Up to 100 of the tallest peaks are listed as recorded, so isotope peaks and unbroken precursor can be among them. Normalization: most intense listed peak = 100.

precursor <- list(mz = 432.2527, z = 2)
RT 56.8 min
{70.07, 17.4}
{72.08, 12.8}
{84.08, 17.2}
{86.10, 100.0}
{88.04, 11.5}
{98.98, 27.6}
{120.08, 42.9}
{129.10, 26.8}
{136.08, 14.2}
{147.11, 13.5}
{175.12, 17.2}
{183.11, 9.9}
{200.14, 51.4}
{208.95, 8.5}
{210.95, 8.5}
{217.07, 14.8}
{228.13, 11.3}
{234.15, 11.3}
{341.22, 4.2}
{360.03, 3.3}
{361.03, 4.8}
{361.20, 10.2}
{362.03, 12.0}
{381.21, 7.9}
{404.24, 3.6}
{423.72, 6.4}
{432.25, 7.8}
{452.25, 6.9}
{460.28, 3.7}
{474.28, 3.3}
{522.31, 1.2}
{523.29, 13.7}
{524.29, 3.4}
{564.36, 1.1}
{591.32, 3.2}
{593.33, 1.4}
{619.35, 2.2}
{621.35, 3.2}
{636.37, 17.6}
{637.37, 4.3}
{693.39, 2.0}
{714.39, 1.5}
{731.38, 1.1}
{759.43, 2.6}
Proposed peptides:
1. NLLAAFSK [secure]
Calculated monoisotopic mass: 862.4913 Da; Mass error: -0.5 ppm; Backbone bonds with an ion: 6 of 7; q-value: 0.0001; Organism: Mus musculus; Neutral mass: 862.491 Da; Residues the ladder does not order: N1-L2
Fragment ions: imm L/I = 86.10 | a2 = 200.14 | imm F = 120.08 | y1-H2O = 129.10 | y6 = 636.37 | imm K-NH3 = 84.08 | y5 = 523.29 | y1 = 147.11 | b2 = 228.13 | y2 = 234.15 | y3 = 381.21 | y4 = 452.25 | y6 13C = 637.37 | b3 = 341.22 | y5 13C = 524.29 | y6-NH3 = 619.35

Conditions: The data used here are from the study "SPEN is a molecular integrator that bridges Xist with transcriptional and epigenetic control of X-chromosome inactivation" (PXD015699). Species sampled: Mus musculus. Conditions of this sample: material: nuclear extract; extract: GFP-trap immunoprecipitate. Digestion: trypsin. Instrument = Q Exactive HF-X; fragmentation = HCD.